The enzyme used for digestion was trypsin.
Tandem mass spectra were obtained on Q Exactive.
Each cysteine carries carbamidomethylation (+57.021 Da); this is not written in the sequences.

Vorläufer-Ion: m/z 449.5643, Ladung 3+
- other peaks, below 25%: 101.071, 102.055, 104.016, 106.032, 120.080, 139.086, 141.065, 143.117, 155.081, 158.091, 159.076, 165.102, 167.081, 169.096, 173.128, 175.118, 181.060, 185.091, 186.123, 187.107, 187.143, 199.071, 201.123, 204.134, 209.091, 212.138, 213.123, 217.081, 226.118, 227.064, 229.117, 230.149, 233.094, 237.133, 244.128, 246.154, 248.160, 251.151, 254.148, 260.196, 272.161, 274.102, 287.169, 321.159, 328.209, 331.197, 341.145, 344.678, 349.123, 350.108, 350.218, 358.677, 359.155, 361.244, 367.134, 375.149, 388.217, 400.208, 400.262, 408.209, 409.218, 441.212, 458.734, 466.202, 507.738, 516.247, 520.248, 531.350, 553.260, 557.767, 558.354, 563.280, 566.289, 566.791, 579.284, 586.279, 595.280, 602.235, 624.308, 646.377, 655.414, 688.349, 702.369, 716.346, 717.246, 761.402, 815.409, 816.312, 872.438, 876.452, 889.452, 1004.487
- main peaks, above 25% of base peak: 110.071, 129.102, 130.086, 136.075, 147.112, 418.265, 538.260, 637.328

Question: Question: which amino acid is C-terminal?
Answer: It is lysine (K).

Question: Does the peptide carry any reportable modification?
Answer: Modifications to report: none.

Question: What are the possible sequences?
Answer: VDKDQDDIGTLK
Reliability: 99%

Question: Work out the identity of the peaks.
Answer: 101.071 [immonium Q], 129.102 [y1-H2O], 130.086 [y1-NH3], 147.112 [y1], 187.107 [a2], 201.123 [y4-NH3 2+], 254.148 [internal-IGT-H2O], 260.196 [y2], 272.161 [internal-IGT], 359.155 [internal-DKD], 361.244 [y3], 418.265 [y4], 531.350 [y5], 566.791 [y10 2+], 586.279 [b5], 624.308 [y11 2+], 646.377 [y6], 761.402 [y7], 872.438 [y8-NH3], 889.452 [y8], 1004.487 [y9]

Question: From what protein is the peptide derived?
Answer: TPTE (MEDL_4969, A0A8S3Q300), residues 38 to 49.

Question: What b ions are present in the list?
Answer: b5.